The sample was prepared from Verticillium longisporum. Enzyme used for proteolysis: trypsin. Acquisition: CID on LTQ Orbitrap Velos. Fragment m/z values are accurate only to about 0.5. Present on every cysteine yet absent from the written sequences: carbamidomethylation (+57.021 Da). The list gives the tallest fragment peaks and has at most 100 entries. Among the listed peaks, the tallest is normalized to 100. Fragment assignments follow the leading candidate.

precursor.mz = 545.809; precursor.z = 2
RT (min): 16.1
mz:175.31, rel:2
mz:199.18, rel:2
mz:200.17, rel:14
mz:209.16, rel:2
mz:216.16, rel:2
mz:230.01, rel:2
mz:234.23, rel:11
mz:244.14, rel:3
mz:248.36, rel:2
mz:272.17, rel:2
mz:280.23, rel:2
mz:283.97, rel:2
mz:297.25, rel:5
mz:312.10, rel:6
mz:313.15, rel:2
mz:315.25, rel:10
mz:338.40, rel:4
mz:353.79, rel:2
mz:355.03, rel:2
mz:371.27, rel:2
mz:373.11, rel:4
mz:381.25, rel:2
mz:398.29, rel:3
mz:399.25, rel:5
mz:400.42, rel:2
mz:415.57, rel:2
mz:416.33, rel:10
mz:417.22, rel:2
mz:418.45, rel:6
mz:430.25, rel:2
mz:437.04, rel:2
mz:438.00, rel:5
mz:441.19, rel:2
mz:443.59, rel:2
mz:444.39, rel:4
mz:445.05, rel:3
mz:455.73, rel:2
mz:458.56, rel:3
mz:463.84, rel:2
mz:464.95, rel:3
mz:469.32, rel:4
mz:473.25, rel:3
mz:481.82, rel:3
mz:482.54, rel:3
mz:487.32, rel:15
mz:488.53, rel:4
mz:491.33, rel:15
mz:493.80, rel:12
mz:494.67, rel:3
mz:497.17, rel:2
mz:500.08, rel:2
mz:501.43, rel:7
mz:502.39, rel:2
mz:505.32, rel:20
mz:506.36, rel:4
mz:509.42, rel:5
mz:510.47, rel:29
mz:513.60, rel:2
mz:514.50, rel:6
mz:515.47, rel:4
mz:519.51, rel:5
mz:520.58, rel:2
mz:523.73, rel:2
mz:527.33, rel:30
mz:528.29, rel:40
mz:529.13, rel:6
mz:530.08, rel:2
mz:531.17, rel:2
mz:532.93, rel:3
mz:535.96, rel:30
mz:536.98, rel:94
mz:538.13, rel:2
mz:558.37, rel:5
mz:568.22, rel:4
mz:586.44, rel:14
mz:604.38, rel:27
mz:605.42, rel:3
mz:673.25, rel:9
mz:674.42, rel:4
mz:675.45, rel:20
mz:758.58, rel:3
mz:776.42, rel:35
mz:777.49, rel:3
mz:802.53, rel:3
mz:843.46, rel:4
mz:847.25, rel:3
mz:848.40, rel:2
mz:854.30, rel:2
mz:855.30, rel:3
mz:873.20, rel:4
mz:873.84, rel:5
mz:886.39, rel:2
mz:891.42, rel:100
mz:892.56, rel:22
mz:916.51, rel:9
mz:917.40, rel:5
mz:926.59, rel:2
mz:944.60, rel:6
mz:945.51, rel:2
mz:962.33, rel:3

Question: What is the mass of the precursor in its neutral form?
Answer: Result 1089.603 Da; calc: (m/z − 1.00728) × 2.

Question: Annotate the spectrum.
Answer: y4 at 418.45, y5 at 505.32, y6 at 604.38, y7 at 675.45, y8 at 776.42, y9 at 891.42, y10^2+ at 510.47, b2 at 200.17, b3 at 315.25, b4 at 416.33, b5 at 487.32, b7 at 673.25, b9 at 843.46, b10 at 944.60, y8-18 at 758.58, b3-18 at 297.25, b4-18 at 398.29, b4-17 at 399.25, b5-18 at 469.32, a6 at 558.37, a10 at 916.51, b6 or y6-18 at 586.44, precursor-18^2+ at 536.98, b4 iso1 at 417.22, y5 iso1 at 506.36, y6 iso1 at 605.42, b7 iso1 at 674.42, y8 iso1 at 777.49, y9 iso1 at 892.56, b10 iso1 at 945.51

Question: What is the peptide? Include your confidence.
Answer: AKDTAVSGLTK, probability 99%

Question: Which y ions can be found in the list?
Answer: y4, y5, y6, y7, y8, y9 and y10.

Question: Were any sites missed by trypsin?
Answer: Yes: after K2 (1 in all).

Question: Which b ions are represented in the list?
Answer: b2, b3, b4, b5, b7, b9 and b10.

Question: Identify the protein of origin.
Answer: Dihydrolipoyl dehydrogenase (BN1708_000116, A0A0G4KCB5), residues 1768 to 1778; it is shared, with other genes numbering 2.